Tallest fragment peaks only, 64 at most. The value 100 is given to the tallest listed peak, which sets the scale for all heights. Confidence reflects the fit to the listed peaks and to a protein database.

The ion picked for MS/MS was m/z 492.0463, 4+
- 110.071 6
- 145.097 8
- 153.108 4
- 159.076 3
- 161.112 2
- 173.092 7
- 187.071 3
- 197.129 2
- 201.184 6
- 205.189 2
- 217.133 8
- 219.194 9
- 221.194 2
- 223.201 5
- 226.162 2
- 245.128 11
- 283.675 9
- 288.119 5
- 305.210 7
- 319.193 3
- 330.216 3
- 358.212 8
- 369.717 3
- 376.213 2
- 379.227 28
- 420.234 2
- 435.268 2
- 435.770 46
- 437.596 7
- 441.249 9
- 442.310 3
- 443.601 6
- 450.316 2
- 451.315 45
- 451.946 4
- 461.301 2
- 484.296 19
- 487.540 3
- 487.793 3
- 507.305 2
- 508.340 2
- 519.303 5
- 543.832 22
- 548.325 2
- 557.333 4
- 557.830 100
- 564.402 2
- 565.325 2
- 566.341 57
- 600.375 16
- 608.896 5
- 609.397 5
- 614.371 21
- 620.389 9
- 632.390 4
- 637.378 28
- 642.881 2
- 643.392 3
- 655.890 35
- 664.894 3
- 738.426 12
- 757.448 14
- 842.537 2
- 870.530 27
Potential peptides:
  (+304.21)-TTIHLPFITADK(+304.21) - 99%
Modifications: an iTRAQ 8-plex tag on the N-terminus and an iTRAQ 8-plex tag on K12 | Monoisotopic mass: 1964.1556 Da | Intensity explained: 78% | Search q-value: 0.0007 | Source protein: Chaperone protein dnaK (dnaK, A0T0H7) | Location: 274-285 | Organism: Phaeodactylum tricornutum | Precursor neutral mass: 1964.156 Da
Labelled peaks:
- 110.071 6 "imm H"
- 145.097 8 "internal TA-CO"
- 153.108 4 "?"
- 159.076 3 "internal AD-CO"
- 161.112 2 "?"
- 173.092 7 "internal TA"
- 187.071 3 "internal AD"
- 197.129 2 "?"
- 201.184 6 "?"
- 205.189 2 "?"
- 217.133 8 "internal PF-CO"
- 219.194 9 "?"
- 221.194 2 "?"
- 223.201 5 "?"
- 226.162 2 "y1++"
- 245.128 11 "internal PF"
- 283.675 9 "y2++"
- 288.119 5 "internal TAD"
- 305.210 7 "intact tag"
- 319.193 3 "y3++"
- 330.216 3 "?"
- 358.212 8 "internal LPF"
- 369.717 3 "y4++"
- 376.213 2 "?"
- 379.227 28 "b4++"
- 420.234 2 "?"
- 435.268 2 "?"
- 435.770 46 "b5++"
- 437.596 7 "?"
- 441.249 9 "?"
- 442.310 3 "?"
- 443.601 6 "?"
- 450.316 2 "?"
- 451.315 45 "y1+"
- 451.946 4 "?"
- 461.301 2 "?"
- 484.296 19 "b6++"
- 487.540 3 "p-H2O++++"
- 487.793 3 "p-H2O++++ isotope"
- 507.305 2 "b2+"
- 508.340 2 "?"
- 519.303 5 "?"
- 543.832 22 "?"
- 548.325 2 "?"
- 557.333 4 "?"
- 557.830 100 "b7++"
- 564.402 2 "?"
- 565.325 2 "?"
- 566.341 57 "y2+"
- 600.375 16 "?"
- 608.896 5 "?"
- 609.397 5 "?"
- 614.371 21 "b8++"
- 620.389 9 "b3+"
- 632.390 4 "?"
- 637.378 28 "y3+"
- 642.881 2 "?"
- 643.392 3 "?"
- 655.890 35 "b9-H2O++"
- 664.894 3 "b9++"
- 738.426 12 "y4+"
- 757.448 14 "b4+"
- 842.537 2 "a5+"
- 870.530 27 "b5+"

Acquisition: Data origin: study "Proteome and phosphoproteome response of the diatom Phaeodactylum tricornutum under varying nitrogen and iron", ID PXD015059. Sample source (organism): Phaeodactylum tricornutum. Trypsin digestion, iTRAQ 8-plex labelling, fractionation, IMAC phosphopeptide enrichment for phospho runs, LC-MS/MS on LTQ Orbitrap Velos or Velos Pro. enzyme=trypsin. The instrument used was LTQ Orbitrap Velos.